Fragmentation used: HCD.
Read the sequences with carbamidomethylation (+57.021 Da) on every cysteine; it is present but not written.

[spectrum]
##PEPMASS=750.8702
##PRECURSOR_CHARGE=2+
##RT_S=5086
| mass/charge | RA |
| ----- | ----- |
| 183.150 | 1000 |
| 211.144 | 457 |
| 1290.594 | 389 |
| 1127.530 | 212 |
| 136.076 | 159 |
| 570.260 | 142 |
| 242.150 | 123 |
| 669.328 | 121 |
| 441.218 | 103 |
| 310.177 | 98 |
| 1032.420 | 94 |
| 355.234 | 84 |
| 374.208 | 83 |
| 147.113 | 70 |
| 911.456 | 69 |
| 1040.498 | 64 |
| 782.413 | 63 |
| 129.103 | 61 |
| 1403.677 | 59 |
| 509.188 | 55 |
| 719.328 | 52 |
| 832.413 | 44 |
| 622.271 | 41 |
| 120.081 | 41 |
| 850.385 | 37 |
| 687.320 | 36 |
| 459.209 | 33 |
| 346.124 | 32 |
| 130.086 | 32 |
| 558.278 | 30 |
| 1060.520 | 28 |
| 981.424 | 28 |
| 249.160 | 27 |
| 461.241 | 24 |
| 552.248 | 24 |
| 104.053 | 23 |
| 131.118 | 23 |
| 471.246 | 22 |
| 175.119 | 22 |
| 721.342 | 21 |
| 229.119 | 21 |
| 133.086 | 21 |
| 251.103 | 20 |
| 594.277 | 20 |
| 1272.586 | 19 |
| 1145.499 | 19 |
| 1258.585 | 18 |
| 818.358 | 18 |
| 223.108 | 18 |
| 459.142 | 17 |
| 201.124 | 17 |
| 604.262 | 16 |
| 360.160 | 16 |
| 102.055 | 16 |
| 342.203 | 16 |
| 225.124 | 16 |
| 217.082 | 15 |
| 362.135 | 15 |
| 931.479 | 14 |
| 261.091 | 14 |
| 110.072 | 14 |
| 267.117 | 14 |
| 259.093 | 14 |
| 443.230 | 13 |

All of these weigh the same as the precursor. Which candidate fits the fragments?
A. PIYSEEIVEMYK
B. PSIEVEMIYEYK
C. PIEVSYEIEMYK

PIYSEEIVEMYK (A).

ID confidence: 99%
Fragment ions:
* 183.150 = a2
* 211.144 = b2
* 1290.594 = y10
* 1127.530 = y9
* 136.076 = Y immonium
* 570.260 = y4
* 669.328 = y5
* 441.218 = y3
* 310.177 = y2
* 374.208 = b3
* 147.113 = y1
* 911.456 = y7
* 1040.498 = y8
* 782.413 = y6
* 129.103 = y1-H2O
* 1403.677 = y11
* 509.188 = int YSEE
* 719.328 = b6
* 832.413 = b7
* 459.209 = int SEEI
* 346.124 = int SEE
* 130.086 = y1-NH3
* 1060.520 = b9
* 461.241 = b4
* 552.248 = y4-H2O
* 104.053 = M immonium
* 471.246 = int EEIV
* 229.119 = int VE
* 251.103 = int YS
* 1272.586 = y10-H2O
* 223.108 = int YS-CO
* 201.124 = int VE-CO
* 360.160 = int VEM
* 102.055 = E immonium
* 342.203 = int EIV
* 217.082 = int SE
* 931.479 = b8
* 261.091 = int EM
* 259.093 = int EE
* 443.230 = b4-H2O